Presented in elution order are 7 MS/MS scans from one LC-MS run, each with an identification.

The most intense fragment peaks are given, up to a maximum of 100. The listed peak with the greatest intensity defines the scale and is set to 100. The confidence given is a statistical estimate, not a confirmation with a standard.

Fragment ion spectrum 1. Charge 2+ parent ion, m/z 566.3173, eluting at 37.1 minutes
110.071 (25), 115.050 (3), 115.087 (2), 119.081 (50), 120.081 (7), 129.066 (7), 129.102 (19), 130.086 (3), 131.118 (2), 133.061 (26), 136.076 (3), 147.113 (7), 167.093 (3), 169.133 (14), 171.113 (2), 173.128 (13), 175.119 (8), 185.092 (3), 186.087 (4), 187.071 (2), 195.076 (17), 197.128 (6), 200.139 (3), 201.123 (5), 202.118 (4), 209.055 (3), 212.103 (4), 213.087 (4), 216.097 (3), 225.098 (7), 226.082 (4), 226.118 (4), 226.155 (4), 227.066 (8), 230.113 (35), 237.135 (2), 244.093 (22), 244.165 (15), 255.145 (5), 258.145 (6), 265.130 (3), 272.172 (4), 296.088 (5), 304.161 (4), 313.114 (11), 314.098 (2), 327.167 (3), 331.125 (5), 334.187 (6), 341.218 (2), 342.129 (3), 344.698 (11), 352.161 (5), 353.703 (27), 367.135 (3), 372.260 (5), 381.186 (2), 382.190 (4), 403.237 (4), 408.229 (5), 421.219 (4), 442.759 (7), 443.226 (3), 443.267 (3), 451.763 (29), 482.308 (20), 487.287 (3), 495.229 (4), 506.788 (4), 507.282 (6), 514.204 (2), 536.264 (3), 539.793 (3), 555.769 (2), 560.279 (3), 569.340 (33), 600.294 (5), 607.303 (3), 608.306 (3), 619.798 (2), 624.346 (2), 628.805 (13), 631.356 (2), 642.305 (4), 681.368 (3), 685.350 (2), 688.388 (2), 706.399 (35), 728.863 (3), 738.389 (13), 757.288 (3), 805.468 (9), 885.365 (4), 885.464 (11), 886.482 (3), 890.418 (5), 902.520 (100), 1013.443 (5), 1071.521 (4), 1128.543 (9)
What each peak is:
immonium H 110.071
int(PV-CO) 169.133
y1 175.119
int(SP) 185.092
int(PV) 197.128
a2 202.118
b2-H2O 212.103
b2-NH3 213.087
int(HS) 225.098
int(QP) 226.118
b2 230.113
int(VH) 237.135
y2-NH3 255.145
y2 272.172
b3 327.167
int(PVH) 334.187
y6-H2O^2 344.698
y6^2 353.703
y7^2 403.237
int(PVHS) 421.219
y8-H2O^2 442.759
y8^2 451.763
y4 482.308
y9-H2O^2 506.788
y9-NH3^2 507.282
y5 569.340
int(PVHSPL) 631.356
y6-H2O 688.388
y6 706.399
y7 805.468
y8 902.520
Putative peptide: TQPVHSPLPR - very strong, 99%
Mods: none
Intensity explained: 50%
Source protein: Neural cell adhesion molecule homolog (Q7M2T3)
Protein's organism: Bos taurus
Residues the ladder does not order: T1-Q2, P7-L8
Another precursor seems to contribute: DQSLGAGGEFGGHDKPK/3 at m/z 567.27, with y1 147.113, b2 244.093, y2 244.165, b3 331.125, y3 372.260, y4 487.287, y5 624.346, y6 681.368, y7 738.389, y10 1071.521, y11 1128.543

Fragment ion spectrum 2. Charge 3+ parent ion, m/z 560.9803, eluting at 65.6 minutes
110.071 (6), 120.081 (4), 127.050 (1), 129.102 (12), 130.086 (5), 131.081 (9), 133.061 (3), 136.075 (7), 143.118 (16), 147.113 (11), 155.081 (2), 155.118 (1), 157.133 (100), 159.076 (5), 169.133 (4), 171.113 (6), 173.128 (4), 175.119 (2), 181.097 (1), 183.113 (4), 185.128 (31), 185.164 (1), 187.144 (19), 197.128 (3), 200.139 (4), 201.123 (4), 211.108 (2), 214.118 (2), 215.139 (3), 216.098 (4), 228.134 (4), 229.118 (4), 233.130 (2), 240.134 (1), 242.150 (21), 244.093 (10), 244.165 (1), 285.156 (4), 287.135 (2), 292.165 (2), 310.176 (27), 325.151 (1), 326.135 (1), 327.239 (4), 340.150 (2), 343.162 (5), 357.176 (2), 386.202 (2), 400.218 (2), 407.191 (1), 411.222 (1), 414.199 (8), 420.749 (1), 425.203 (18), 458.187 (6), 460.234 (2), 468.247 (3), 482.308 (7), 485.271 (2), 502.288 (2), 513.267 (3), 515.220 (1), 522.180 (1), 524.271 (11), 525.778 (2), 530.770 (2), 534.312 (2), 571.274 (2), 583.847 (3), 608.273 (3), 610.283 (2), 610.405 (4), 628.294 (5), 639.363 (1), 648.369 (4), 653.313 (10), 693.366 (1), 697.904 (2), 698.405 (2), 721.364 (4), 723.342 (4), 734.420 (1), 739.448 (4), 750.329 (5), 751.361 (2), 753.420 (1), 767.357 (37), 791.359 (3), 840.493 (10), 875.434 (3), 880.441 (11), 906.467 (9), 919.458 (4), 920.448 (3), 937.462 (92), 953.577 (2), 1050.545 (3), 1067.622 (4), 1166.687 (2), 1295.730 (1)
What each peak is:
a2 131.081
b2 159.076
y1 175.119
b3 287.135
b4 386.202
y7^2 420.749
y4 482.308
y9^2 534.312
y10^2 583.847
y5 610.405
y11-H2O^2 639.363
y11^2 648.369
y12^2 697.904
y12^2+i 698.405
y6 739.448
y13-NH3^2 753.420
y7 840.493
y8 953.577
y9 1067.622
y10 1166.687
y11 1295.730
Putative peptide: SAQVEVNITEKPLPR - strong, 90%
Mods: none
Intensity explained: 10%
Source protein: Nectin-1 (NECTIN1, F1MQJ3)
Protein's organism: Bos taurus
Residues the ladder does not order: S1-A2, P12-P14
Another precursor seems to contribute: ALGLNEVDYK/2 at m/z 561.29, with y1 147.113, b2 185.128, b3 242.150, y2 310.176, y3 425.203, y4 524.271, y5 653.313, y6 767.357, y7 880.441, y8 937.462, y9 1050.545

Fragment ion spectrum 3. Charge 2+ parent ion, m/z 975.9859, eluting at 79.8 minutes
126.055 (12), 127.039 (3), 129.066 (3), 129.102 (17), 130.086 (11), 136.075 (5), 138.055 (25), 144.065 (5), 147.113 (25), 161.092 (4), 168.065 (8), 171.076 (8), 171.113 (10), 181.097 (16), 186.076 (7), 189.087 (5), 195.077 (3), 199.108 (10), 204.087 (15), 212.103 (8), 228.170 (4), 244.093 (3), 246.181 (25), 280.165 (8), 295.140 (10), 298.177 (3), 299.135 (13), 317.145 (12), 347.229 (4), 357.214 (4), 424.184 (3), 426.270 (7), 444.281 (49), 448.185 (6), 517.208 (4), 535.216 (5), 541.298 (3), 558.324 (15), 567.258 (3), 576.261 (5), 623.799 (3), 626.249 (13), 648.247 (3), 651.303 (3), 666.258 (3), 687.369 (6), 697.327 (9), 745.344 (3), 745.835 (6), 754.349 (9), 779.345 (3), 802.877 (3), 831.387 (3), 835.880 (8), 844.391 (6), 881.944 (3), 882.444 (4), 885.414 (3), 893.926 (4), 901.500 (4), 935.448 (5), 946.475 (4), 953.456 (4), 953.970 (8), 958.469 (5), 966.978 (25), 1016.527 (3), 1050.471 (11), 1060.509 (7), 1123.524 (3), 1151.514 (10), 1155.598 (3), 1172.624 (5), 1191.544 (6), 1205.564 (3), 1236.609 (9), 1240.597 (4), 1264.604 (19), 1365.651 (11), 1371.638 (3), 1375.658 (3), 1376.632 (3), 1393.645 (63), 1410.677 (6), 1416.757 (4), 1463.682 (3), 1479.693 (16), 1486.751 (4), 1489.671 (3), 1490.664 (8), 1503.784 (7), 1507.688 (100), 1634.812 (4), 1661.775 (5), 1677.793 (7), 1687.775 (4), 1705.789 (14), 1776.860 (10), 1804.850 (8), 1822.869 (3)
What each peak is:
y1-H2O 129.102
y1-NH3 130.086
y1 147.113
a2 161.092
b2-H2O 171.076
int(PT-CO) 171.113
int(PT-H2O) 181.097
b2 189.087
int(PT) 199.108
int(NP) 212.103
y2-H2O 228.170
int(EN) 244.093
y2 246.181
int(PTV-H2O) 280.165
int(PTV) 298.177
b3-H2O 299.135
b3 317.145
y3 347.229
y4-H2O 426.270
y4 444.281
b4 448.185
b5-H2O 517.208
b5 535.216
y5-NH3 541.298
y5 558.324
b10-H2O^2 567.258
b10^2 576.261
b11-H2O^2 623.799
b6-H2O 648.247
b6 666.258
y6 687.369
b12^2 697.327
b13-H2O^2 745.344
b13-NH3^2 745.835
b13^2 754.349
b7 779.345
b14^2 802.877
b15-H2O^2 844.391
y15^2 881.944
y15^2+i 882.444
b16-H2O^2 893.926
y8 901.500
b8 935.448
precursor-H2O^2 966.978
y9 1016.527
b9 1050.471
a10 1123.524
b10 1151.514
y10-NH3 1155.598
y10 1172.624
a11 1236.609
b11 1264.604
a12 1365.651
b12-NH3 1376.632
b12 1393.645
y12 1416.757
a13 1479.693
y13-NH3 1486.751
b13-H2O 1489.671
b13-NH3 1490.664
y13 1503.784
b13 1507.688
y14 1634.812
a15 1677.793
b15-H2O 1687.775
b15 1705.789
a16 1776.860
b16 1804.850
Putative peptide: STQMSMIRDTLENPTVK - very strong, 99%
Mods: none
Intensity explained: 78%
Source protein: Retinal-specific phospholipid-transporting ATPase ABCA4 (ABCA4, F1MWM0)
Protein's organism: Bos taurus
Residues the ladder does not order: S1-T2

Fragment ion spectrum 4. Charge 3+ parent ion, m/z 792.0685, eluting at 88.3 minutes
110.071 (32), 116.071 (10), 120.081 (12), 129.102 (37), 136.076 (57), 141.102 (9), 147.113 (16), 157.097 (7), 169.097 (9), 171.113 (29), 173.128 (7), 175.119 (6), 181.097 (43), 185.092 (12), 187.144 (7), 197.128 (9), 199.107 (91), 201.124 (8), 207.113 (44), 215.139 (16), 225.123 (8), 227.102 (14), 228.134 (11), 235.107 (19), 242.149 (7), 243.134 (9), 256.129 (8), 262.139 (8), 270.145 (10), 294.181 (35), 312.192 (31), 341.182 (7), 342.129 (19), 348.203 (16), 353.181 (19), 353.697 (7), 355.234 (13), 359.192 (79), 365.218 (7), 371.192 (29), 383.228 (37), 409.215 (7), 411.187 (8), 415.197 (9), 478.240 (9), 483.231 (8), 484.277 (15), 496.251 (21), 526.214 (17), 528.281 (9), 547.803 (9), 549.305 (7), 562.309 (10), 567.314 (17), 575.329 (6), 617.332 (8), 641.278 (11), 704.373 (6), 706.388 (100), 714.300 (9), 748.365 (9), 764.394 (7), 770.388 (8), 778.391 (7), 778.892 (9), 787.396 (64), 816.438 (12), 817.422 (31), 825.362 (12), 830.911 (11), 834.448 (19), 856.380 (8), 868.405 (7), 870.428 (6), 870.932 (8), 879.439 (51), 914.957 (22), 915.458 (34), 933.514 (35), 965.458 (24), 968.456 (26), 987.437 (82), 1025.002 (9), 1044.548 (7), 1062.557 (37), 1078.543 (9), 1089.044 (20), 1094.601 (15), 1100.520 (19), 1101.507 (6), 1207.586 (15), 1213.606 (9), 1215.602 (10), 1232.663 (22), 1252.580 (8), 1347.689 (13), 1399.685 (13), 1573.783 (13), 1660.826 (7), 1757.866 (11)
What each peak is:
immonium H 110.071
y1-H2O 129.102
immonium Y 136.076
int(AP-CO) 141.102
y1 147.113
int(PS-CO) 157.097
int(AP) 169.097
int(GL) 171.113
int(PT-H2O) 181.097
int(PS) 185.092
int(TI-CO) 187.144
int(TI-H2O) 197.128
int(PT) 199.107
a2 207.113
int(TI) 215.139
int(LE-H2O) 225.123
int(PE) 227.102
int(VQ) 228.134
b2 235.107
int(LE) 243.134
int(APS) 256.129
y2 262.139
int(APT) 270.145
int(PTI-H2O) 294.181
int(PTI) 312.192
y3-H2O 341.182
int(PED) 342.129
int(PLH) 348.203
int(APSP) 353.181
y6^2 353.697
y3 359.192
int(APTI) 383.228
y7-NH3^2 409.215
int(PSPE) 411.187
b4-H2O 415.197
y4-H2O 478.240
y4 496.251
int(PSPED) 526.214
b5-H2O 528.281
int(PTIAPS) 567.314
b6 617.332
int(PEDGLE) 641.278
y6 706.388
y14-H2O^2 778.391
y14-H2O^2+i 778.892
y14^2 787.396
y7-H2O 816.438
y7-NH3 817.422
y15^2 830.911
y7 834.448
y16-H2O^2 870.428
y16-NH3^2 870.932
y16^2 879.439
y17^2 914.957
y17^2+i 915.458
y8 933.514
y9-H2O 1044.548
y9 1062.557
y11 1232.663
y12 1347.689
y14 1573.783
y15 1660.826
y16 1757.866
Putative peptide: YAPTIAPSPEDGLEVQPLHPDK - very strong, 99%
Mods: none
Intensity explained: 74%
Source protein: Transporter (SLC6A9, A4IFH2)
Protein's organism: Bos taurus
Residues the ladder does not order: Y1-A2, P3-I5, P9-E10, G12-L13, P17-L18

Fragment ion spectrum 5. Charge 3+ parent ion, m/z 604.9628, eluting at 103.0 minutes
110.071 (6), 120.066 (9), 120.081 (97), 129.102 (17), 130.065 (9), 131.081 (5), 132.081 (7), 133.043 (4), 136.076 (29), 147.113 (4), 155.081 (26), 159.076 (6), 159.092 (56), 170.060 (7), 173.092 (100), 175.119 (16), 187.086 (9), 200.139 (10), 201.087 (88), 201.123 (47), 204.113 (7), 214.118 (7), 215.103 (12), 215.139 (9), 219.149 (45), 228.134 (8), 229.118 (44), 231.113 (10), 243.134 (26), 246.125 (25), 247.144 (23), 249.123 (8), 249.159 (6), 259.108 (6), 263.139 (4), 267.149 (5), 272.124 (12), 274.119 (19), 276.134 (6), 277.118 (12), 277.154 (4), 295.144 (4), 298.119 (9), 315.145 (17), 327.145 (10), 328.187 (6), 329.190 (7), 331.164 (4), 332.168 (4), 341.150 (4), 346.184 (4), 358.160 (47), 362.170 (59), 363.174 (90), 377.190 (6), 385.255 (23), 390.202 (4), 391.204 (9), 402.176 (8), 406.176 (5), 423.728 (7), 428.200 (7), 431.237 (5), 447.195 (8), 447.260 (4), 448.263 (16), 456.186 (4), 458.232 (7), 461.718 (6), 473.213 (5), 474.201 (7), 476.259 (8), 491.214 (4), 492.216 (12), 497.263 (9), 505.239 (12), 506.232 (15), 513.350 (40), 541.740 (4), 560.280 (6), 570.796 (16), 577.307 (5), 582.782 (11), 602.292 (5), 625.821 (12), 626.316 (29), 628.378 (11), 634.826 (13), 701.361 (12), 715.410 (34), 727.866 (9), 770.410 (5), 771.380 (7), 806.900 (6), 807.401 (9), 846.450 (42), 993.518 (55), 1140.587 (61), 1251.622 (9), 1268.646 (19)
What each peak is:
immonium F 120.081
int(AS-CO) 131.081
int(AS) 159.076
immonium W 159.092
a2 173.092
y1 175.119
b2 201.087
int(SW-CO) 246.125
int(FF-CO) 267.149
b3 272.124
int(SW) 274.119
int(QF) 276.134
int(FF) 295.144
int(WQ) 315.145
int(SDK) 331.164
y3 385.255
int(SWQ) 402.176
y7^2 423.728
int(ASWQ) 473.213
int(EASW) 474.201
y8^2 497.263
y4 513.350
y9^2 570.796
y10-H2O^2 625.821
y10-NH3^2 626.316
y5 628.378
y10^2 634.826
y6 715.410
y11^2 727.866
y12^2 771.380
y13^2 806.900
y13^2+i 807.401
y7 846.450
y8 993.518
y9 1140.587
y10-NH3 1251.622
y10 1268.646
Putative peptide: AEASWQFFMSDKPLR - very strong, 99%
Mods: none
Intensity explained: 52%
Source protein: S-arrestin (SAG, P08168)
Protein's organism: Bos taurus
Residues the ladder does not order: A1-E2, P13-L14

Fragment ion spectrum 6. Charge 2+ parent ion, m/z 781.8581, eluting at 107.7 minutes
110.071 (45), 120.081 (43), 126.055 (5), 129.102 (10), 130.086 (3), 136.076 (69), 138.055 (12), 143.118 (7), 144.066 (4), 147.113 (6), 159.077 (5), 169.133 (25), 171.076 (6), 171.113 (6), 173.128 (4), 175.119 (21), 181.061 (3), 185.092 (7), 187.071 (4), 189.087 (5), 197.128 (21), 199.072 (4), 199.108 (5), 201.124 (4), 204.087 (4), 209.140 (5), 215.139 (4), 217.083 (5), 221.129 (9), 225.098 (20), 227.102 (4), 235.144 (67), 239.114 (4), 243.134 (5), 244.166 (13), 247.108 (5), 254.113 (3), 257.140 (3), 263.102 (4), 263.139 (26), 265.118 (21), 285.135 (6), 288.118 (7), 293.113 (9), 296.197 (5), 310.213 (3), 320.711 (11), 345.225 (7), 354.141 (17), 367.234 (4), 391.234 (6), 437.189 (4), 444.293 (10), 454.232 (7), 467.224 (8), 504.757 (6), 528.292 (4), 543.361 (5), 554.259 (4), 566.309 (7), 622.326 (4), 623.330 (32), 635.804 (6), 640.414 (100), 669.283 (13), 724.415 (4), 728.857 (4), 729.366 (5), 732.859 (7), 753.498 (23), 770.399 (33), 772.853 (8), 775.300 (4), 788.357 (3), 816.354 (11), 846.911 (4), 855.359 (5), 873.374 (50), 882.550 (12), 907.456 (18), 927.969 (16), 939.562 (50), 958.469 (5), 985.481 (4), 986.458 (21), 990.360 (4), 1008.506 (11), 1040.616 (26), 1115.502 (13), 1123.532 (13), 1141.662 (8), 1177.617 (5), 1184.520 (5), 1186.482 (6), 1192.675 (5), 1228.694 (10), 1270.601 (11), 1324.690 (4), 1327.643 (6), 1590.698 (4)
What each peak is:
immonium H 110.071
immonium F 120.081
immonium Y 136.076
y1 175.119
a2 265.118
b2 293.113
int(DTH) 354.141
y7^2 454.232
y8^2 504.757
y4 566.309
y5 623.330
y10^2 635.804
y6 770.399
precursor-H2O^2 772.853
b6-H2O 775.300
y7 907.456
y8 1008.506
y9 1123.532
y10 1270.601
Putative peptide: EYFDTHFGPFFR - very strong, 99%
Mods: none
Intensity explained: 31%
Source protein: NPC intracellular cholesterol transporter 1 (NPC1, A0A3Q1NDF8)
Protein's organism: Bos taurus
Residues the ladder does not order: E1-Y2, P9-F11

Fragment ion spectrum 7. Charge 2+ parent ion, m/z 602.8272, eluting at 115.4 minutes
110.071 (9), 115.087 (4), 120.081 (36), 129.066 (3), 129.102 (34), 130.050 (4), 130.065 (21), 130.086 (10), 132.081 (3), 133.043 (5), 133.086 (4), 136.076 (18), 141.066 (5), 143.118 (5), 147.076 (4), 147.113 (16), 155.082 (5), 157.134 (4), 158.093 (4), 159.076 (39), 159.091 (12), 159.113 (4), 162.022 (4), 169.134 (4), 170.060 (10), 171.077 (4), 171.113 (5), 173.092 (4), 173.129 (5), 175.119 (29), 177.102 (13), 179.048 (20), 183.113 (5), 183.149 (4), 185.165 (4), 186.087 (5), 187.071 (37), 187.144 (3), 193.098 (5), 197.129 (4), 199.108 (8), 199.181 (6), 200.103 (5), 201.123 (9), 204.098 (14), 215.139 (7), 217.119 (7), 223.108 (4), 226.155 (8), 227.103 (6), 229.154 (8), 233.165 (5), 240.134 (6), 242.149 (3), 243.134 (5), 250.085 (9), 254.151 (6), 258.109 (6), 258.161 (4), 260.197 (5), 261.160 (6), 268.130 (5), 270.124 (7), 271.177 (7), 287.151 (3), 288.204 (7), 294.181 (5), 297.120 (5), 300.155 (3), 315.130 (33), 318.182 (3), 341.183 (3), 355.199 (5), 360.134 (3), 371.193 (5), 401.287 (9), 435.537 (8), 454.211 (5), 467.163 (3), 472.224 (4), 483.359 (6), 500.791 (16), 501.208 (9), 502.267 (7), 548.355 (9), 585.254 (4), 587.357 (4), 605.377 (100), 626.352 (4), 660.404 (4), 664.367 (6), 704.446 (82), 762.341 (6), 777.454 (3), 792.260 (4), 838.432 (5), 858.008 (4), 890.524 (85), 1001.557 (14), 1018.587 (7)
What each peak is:
immonium F 120.081
y1-NH3 158.093
a2 159.076
immonium W 159.091
y1 175.119
b2 187.071
int(AQ) 200.103
int(FI-CO) 233.165
int(FI) 261.160
y2-NH3 271.177
y2 288.204
b3-H2O 297.120
b3 315.130
int(GFI) 318.182
y3 401.287
b4 501.208
y4 548.355
y5 605.377
y6 704.446
y7 890.524
y8-NH3 1001.557
y8 1018.587
Putative peptide: DAQWVGFIIR - very strong, 99%
Mods: none
Intensity explained: 52%
Source protein: Acid ceramidase (ASAH1, Q17QB3)
Protein's organism: Bos taurus
Residues the ladder does not order: D1-A2

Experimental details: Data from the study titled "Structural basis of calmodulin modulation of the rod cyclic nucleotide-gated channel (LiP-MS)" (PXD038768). Species: Bos taurus. The proteins had been digested by trypsin. Spectra were recorded on Orbitrap Exploris 480 using HCD fragmentation.